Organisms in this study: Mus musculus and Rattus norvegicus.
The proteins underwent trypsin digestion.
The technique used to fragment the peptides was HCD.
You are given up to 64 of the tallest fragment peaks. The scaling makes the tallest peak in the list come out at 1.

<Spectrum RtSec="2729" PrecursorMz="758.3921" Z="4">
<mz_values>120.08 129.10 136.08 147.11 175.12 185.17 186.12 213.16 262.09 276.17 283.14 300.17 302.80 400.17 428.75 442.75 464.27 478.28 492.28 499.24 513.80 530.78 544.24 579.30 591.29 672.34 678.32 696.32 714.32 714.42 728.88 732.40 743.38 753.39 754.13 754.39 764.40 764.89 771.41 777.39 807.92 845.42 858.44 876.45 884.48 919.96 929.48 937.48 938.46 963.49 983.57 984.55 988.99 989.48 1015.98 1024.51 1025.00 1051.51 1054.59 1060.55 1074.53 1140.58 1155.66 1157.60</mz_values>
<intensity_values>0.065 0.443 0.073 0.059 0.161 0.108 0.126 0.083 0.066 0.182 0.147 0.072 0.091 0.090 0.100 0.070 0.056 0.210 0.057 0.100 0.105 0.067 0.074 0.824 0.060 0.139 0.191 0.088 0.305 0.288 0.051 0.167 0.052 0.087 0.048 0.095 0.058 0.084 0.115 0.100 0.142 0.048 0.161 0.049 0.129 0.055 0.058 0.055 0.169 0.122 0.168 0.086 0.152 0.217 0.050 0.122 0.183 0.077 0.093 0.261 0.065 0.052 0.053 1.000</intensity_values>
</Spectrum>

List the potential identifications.
KGQDDKVLVATC(+57.02)TSANGKPPSVVSWETR
Chance of being right: 99%

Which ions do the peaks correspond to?
m/z 175.12: y1
m/z 185.17: int VL-CO
m/z 186.12: b2
m/z 213.16: int VL
m/z 262.09: int TC(+57.02)
m/z 276.17: y2
m/z 300.17: int NGK
m/z 442.75: b8++
m/z 492.28: b9++
m/z 530.78: y9++
m/z 544.24: b5
m/z 579.30: y10++
m/z 591.29: y4
m/z 672.34: b6
m/z 678.32: y5
m/z 728.88: y13++
m/z 743.38: b14-H2O++
m/z 753.39: b7-H2O
m/z 754.13: p-NH3++++
m/z 754.39: p-NH3++++ M+1
m/z 764.40: y14++
m/z 764.89: y14++ M+1
m/z 771.41: b7
m/z 777.39: y6
m/z 807.92: y15++
m/z 858.44: y16++
m/z 876.45: y7
m/z 884.48: b8
m/z 937.48: b18++
m/z 938.46: y17++
m/z 963.49: y8
m/z 983.57: b9
m/z 988.99: y18++
m/z 1015.98: y19-NH3++
m/z 1024.51: y19++
m/z 1054.59: b10
m/z 1060.55: y9
m/z 1140.58: y10-NH3
m/z 1155.66: b11
m/z 1157.60: y10

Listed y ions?
y1, y2, y4, y5, y6, y7, y8, y9, y10, y13, y14, y15, y16, y17, y18 and y19.